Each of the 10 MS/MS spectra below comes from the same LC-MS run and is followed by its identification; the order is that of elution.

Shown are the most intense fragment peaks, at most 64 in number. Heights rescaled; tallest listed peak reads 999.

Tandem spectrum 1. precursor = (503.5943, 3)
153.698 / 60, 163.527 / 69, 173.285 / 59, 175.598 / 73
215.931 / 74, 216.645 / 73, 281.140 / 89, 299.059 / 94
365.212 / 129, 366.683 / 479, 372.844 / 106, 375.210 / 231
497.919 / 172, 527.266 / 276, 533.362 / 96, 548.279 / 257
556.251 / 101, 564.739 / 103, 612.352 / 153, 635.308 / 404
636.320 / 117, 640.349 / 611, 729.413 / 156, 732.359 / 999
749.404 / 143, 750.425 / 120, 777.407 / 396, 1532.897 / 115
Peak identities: 548.279 y5; 635.308 y6 +S; 732.359 y7 +P; 366.683 y7++; 527.266 b4; 640.349 b5 +L; 777.407 b6 +H; 612.352 a5; 497.919 precursor-NH3+++
Top candidate: RQNQLHPSSAQSR
ID confidence: fairly high
Other possibilities: none found
Calculated mass: 1507.7604 Da
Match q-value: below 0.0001

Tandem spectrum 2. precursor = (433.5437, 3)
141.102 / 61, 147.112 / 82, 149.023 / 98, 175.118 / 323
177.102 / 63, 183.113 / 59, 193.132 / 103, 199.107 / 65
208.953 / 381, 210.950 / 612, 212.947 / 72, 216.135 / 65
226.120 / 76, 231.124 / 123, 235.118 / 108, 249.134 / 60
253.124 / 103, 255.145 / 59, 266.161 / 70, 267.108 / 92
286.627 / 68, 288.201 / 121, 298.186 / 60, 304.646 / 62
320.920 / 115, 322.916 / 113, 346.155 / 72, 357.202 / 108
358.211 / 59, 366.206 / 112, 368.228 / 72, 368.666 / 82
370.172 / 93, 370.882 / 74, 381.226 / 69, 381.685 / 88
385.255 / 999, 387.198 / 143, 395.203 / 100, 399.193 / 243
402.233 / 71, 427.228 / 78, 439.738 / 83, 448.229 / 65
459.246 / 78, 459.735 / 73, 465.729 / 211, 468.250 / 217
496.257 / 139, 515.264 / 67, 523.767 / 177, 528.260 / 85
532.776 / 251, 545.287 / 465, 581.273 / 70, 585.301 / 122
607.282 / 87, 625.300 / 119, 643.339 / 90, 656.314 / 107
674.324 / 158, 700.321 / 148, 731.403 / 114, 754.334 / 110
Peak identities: 175.118 y1 +R; 288.201 y2 +L; 385.255 y3 +P; 193.132 y3++; 545.287 y4 +C[Carbamidomethyl]; 674.324 y5 +E; 266.161 b2 +KH; 395.203 b3 +E; 625.300 b5 +ET; 754.334 b6 +E; 368.228 y3-NH3; 528.260 y4-NH3; 656.314 y5-H2O; 249.134 b2-NH3; 607.282 b5-H2O; 368.666 b6-H2O++
Top candidate: KHEETEC[Carbamidomethyl]PLR
ID confidence: high
Other possibilities: none found
Calculated mass: 1297.6085 Da
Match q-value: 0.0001

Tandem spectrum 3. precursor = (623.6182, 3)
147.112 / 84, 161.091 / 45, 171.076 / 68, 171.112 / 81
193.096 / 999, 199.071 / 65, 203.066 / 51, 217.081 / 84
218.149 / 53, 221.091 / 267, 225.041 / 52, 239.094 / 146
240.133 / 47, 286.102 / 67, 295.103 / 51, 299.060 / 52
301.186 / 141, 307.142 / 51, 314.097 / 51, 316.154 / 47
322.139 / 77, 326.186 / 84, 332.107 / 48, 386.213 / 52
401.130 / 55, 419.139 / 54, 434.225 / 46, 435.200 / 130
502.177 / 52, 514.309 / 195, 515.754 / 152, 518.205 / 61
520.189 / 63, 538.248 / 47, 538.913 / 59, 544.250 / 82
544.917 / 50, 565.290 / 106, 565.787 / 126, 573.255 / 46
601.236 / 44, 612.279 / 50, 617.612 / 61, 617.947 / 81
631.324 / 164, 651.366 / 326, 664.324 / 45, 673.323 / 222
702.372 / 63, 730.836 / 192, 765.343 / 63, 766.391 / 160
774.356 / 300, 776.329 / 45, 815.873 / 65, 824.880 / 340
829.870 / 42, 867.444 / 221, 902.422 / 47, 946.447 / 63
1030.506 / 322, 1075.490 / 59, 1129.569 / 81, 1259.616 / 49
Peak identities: 147.112 y1 +K; 301.186 y3 +PG; 514.309 y5 +GR; 651.366 y6 +H; 326.186 y6++; 766.391 y7 +D; 867.444 y8 +T; 434.225 y8++; 1030.506 y9 +Y; 515.754 y9++; 1129.569 y10 +V; 565.290 y10++; 673.323 y12++ +SE; 730.836 y13++ +D; 774.356 y14++ +S; 824.880 y15++ +T; 221.091 b2 +GY; 322.139 b3 +T; 664.324 y12-H2O++; 765.343 y14-H2O++; 815.873 y15-H2O++; 776.329 b14-NH3++; 193.096 a2; 617.612 precursor-H2O+++; 617.947 precursor-NH3+++; 199.071 int. SE-H2O; 203.066 int. SD; 217.081 int. SE; 314.097 int. DSE-H2O; 332.107 int. DSE; 419.139 int. SDSE; 565.787 y10++ 13C
Top candidate: GYTSDSEVYTDHGRPGK
ID confidence: high
Other possibilities: none found
Calculated mass: 1867.8337 Da
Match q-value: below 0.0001

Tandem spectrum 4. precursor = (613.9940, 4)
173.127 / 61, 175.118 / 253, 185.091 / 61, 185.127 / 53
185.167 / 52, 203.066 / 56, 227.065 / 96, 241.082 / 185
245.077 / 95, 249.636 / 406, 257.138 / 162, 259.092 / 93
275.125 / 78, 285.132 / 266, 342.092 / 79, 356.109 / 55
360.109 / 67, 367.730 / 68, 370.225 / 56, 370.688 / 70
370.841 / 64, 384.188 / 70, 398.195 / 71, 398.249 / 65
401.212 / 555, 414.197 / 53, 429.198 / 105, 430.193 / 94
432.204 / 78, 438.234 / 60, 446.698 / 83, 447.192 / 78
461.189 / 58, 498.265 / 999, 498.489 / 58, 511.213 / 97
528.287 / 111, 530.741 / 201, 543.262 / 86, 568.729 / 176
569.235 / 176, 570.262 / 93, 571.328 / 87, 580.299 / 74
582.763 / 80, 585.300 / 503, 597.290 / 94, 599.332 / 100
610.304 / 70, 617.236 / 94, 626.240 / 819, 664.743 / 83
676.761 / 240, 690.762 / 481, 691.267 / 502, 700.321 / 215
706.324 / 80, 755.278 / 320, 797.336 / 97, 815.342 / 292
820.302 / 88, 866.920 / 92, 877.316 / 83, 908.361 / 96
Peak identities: 175.118 y1 +R; 401.212 y3 +PE; 498.265 y4 +P; 249.636 y4++; 585.300 y5 +S; 700.321 y6 +D; 815.342 y7 +D; 285.132 b2 +HF; 432.204 b3 +F; 706.324 b5 +HH; 446.698 b7++ +AD; 511.213 b8++ +E; 568.729 b9++ +D; 626.240 b10++ +D; 690.762 b11++ +E; 755.278 b12++ +E; 877.316 b14++ +ED; 384.188 y3-NH3; 797.336 y7-H2O; 414.197 b3-H2O; 617.236 b10-H2O++; 257.138 a2; 185.091 int. SP; 203.066 int. DS; 227.065 int. DE-H2O; 241.082 int. EE-H2O; 245.077 int. DE; 259.092 int. EE; 275.125 int. HH; 461.189 int. HHAD; 569.235 b9++ 13C; 691.267 b11++ 13C
Top candidate: HFFHHADEDDEEEDDSPPER
ID confidence: high
Other possibilities: none found
Calculated mass: 2451.9476 Da
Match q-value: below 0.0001

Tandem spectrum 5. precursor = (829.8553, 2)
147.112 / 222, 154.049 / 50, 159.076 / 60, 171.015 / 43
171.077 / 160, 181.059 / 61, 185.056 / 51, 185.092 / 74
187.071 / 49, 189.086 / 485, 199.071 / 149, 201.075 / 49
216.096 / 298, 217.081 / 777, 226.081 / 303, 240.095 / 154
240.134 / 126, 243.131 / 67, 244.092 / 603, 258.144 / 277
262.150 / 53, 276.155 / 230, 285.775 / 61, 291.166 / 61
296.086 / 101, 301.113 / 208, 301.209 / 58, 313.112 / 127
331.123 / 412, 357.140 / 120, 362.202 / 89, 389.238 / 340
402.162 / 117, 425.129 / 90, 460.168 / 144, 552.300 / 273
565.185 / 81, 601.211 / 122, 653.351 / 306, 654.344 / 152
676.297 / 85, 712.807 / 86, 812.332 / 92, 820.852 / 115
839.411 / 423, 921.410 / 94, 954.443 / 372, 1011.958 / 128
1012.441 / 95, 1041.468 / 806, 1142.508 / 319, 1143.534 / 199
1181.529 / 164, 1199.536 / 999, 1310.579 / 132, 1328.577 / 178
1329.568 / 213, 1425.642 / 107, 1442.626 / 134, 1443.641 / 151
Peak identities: 147.112 y1 +K; 276.155 y2 +E; 389.238 y3 +I; 552.300 y4 +Y; 653.351 y5 +T; 839.411 y7 +GE; 954.443 y8 +D; 1041.468 y9 +S; 1142.508 y10 +T; 1199.536 y11 +G; 1328.577 y12 +E; 1442.626 y13 +N; 217.081 b2 +SE; 331.123 b3 +N; 460.168 b4 +E; 258.144 y2-H2O; 1181.529 y11-H2O; 1310.579 y12-H2O; 712.807 y13-H2O++; 199.071 b2-H2O; 313.112 b3-H2O; 601.211 b6-NH3; 189.086 a2; 820.852 precursor-H2O++; 159.076 int. GT; 187.071 int. EG; 216.096 int. EN-CO; 226.081 int. EN-H2O; 243.131 int. IE; 244.092 int. EN; 301.113 int. NEG; 402.162 int. NEGT; 1443.641 y13 13C
Top candidate: SENEGTSDGETYIEK
ID confidence: high
Other possibilities: none found
Calculated mass: 1657.6955 Da
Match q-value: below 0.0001

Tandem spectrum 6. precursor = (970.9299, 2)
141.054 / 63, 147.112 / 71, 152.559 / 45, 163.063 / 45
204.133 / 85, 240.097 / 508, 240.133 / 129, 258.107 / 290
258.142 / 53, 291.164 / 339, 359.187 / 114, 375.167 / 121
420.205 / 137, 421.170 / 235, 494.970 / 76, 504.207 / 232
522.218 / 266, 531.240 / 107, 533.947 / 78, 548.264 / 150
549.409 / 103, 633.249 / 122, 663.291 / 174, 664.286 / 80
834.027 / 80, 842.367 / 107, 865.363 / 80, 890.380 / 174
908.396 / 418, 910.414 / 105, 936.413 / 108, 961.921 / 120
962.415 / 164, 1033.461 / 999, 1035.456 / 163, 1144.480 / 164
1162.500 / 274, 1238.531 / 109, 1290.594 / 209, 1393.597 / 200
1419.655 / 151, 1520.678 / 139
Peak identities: 147.112 y1 +K; 204.133 y2 +G; 291.164 y3 +S; 420.205 y4 +E; 548.264 y5 +Q; 663.291 y6 +D; 865.363 y8 +AM; 936.413 y9 +A; 1033.461 y10 +P; 1162.500 y11 +E; 1290.594 y12 +K; 1520.678 y14 +TE; 842.367 y15++ +Y; 258.107 b2 +[Acetyl]-SQ; 421.170 b3 +Y; 522.218 b4 +T; 908.396 b7 +EKE; 1393.597 b12; 531.240 y5-NH3; 1144.480 y11-H2O; 240.097 b2-H2O; 504.207 b4-H2O; 633.249 b5-H2O; 890.380 b7-H2O; 961.921 precursor-H2O++; 962.415 precursor-NH3++; 240.133 int. PAA; 258.142 int. EK
Top candidate: [Acetyl]-SQYTEKEPAAMDQESGK
ID confidence: high
Other possibilities: none found
Calculated mass: 1939.8469 Da
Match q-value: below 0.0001

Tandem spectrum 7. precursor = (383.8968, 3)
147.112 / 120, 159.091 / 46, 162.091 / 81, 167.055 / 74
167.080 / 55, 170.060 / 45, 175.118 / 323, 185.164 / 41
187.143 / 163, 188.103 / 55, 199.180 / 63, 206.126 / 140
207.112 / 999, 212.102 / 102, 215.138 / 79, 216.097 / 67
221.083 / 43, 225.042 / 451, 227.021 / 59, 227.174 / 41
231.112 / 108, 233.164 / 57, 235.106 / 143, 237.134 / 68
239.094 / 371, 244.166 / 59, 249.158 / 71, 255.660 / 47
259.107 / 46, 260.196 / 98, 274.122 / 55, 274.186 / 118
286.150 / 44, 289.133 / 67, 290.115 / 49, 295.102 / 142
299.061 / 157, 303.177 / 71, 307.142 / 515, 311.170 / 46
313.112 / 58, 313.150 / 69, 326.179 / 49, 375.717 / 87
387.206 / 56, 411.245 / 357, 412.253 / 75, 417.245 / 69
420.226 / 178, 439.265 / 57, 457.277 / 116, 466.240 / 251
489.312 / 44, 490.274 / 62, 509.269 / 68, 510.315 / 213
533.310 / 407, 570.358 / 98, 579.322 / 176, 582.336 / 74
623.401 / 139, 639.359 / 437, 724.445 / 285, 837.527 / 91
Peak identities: 175.118 y1 +R; 274.186 y2 +V; 411.245 y3 +H; 206.126 y3++; 510.315 y4 +V; 255.660 y4++; 623.401 y5 +L; 724.445 y6 +T; 837.527 y7 +L; 212.102 b2 +PN; 313.150 b3 +T; 509.269 b5-H2O
Top candidate: PNTLTLVHVR
ID confidence: fairly high
Other possibilities: none found
Calculated mass: 1148.6666 Da

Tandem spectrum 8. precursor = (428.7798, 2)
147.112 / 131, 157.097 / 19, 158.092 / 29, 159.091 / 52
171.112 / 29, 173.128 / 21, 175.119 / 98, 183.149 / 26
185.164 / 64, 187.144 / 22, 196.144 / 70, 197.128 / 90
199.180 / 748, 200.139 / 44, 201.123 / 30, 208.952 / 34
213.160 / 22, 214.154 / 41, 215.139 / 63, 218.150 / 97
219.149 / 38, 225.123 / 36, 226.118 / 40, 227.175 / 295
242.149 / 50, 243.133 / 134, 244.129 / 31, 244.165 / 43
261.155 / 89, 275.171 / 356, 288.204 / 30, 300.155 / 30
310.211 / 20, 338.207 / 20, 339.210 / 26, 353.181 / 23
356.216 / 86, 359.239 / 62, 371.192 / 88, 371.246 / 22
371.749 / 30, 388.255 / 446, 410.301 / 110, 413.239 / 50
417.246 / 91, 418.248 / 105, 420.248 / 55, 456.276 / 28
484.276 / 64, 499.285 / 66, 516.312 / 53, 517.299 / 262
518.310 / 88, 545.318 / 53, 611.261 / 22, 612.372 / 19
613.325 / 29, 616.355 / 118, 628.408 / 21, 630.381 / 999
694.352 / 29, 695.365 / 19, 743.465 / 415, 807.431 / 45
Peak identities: 147.112 y1 +K; 218.150 y2 +A; 275.171 y3 +G; 388.255 y4 +I; 517.299 y5 +E; 630.381 y6 +L; 743.465 y7 +L; 227.175 b2 +IL; 200.139 y2-H2O; 201.123 y2-NH3; 499.285 y5-H2O; 612.372 y6-H2O; 199.180 a2; 171.112 int. IG; 215.139 int. LE-CO; 225.123 int. LE-H2O; 242.149 int. IGA; 243.133 int. LE; 300.155 int. EIG; 338.207 int. LLE-H2O; 356.216 int. LLE; 371.192 int. EIGA; 413.239 int. LEIG
Top candidate: ILLEIGAK
ID confidence: high
Other possibilities: none found
Calculated mass: 855.5430 Da
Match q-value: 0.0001

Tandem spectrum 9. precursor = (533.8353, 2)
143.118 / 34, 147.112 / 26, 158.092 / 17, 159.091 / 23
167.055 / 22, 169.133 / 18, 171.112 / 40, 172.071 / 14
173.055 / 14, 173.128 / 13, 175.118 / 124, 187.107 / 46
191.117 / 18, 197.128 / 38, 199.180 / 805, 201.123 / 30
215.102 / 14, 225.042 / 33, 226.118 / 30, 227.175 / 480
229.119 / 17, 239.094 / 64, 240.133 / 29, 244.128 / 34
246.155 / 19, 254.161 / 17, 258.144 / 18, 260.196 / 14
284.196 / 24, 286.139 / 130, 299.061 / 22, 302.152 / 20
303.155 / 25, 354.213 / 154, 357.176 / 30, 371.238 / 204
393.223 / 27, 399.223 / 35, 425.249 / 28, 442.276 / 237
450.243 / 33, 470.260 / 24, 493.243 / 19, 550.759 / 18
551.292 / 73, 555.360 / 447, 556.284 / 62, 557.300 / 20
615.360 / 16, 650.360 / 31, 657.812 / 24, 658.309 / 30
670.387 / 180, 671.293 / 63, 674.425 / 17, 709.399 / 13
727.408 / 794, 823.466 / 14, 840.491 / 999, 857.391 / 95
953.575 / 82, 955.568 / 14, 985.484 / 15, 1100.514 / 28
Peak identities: 175.118 y1 +R; 371.238 y3 +PV; 442.276 y4 +A; 555.360 y5 +L; 670.387 y6 +D; 727.408 y7 +G; 840.491 y8 +L; 953.575 y9 +L; 227.175 b2 +LL; 158.092 y1-NH3; 354.213 y3-NH3; 425.249 y4-NH3; 709.399 y7-H2O; 823.466 y8-NH3; 199.180 a2; 143.118 int. LG-CO; 169.133 int. PV-CO; 171.112 int. LG; 173.055 int. GD; 197.128 int. PV; 201.123 int. DL-CO; 229.119 int. DL; 284.196 int. LLG; 286.139 int. LGD; 357.176 int. GDLA; 399.223 int. LLGD
Top candidate: LLLGDLAPVR
ID confidence: high
Other possibilities: none found
Calculated mass: 1065.6546 Da
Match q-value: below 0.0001

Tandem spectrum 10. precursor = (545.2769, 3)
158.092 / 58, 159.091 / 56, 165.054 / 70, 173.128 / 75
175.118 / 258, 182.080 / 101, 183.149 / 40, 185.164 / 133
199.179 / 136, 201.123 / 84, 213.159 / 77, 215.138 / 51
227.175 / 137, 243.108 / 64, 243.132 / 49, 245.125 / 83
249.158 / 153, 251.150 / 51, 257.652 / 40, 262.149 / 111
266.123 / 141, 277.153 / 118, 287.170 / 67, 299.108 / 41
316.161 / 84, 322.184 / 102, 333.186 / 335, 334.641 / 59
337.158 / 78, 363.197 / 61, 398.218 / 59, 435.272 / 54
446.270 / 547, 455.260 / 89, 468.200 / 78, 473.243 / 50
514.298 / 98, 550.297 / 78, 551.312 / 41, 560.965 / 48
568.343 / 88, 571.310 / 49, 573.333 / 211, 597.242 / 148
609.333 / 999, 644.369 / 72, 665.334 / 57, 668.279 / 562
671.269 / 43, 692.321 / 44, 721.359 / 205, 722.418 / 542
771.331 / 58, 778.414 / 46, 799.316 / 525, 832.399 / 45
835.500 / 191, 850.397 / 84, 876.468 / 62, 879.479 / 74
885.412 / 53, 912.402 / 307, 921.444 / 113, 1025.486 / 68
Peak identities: 175.118 y1 +R; 262.149 y2 +S; 333.186 y3 +A; 446.270 y4 +L; 609.333 y5 +Y; 722.418 y6 +L; 835.500 y7 +L; 266.123 b2 +HQ; 337.158 b3 +A; 468.200 b4 +M; 597.242 b5 +E; 668.279 b6 +A; 334.641 b6++; 799.316 b7 +M; 912.402 b8 +L; 1025.486 b9 +L; 158.092 y1-NH3; 245.125 y2-NH3; 316.161 y3-NH3; 199.179 int. LL-CO; 227.175 int. LL; 249.158 int. LY-CO; 277.153 int. LY
Top candidate: HQAMEAMLLYLASR
ID confidence: high
Other possibilities: none found
Calculated mass: 1632.8116 Da
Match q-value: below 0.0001

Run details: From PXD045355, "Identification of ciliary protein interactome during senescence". Taxonomy: Homo sapiens. The study asks how the ciliary protein FBF1 moves from the ciliary base to the nucleus during senescence in stressed renal epithelial cells. BirA-based proximity labelling with FBF1 as bait (compared with BirA alone) was done in unirradiated cells and 10 days after ionizing radiation. APEX2 proximity labelling with CENEXIN1 (ODF2) as bait (compared with APEX2 alone) identified further interactors. Conditions of this sample: strain: RPTEC/TERT1; material: renal proximal tubular epithelial cells; genotype: APEX2 only; extract: streptavidin enrichment of biotinylated proteins. The sample was digested using trypsin. Instrument used: Q Exactive.